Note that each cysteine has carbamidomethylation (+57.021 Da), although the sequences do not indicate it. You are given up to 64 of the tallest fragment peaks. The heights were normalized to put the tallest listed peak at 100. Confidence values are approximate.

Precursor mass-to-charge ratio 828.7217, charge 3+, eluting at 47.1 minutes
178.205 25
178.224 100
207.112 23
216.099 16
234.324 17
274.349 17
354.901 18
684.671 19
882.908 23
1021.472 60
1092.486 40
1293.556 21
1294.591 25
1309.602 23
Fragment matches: 1021.472 = y9, 1092.486 = y10, 1293.556 = y12, 882.908 = y15++, 207.112 = a2
Peptide: FSSQQAATK(gg)QSNASSDVEVEEK 60%
Precursor neutral mass: 2483.143 Da

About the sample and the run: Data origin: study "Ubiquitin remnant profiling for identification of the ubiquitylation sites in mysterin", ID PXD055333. The sample was taken from Homo sapiens. Experimental condition: strain: HEK293T; material: cells; extract: K-ε-GG ubiquitin remnant peptide enrichment. For digestion, trypsin was used. The instrument was Orbitrap Fusion Lumos, and the fragmentation method was HCD.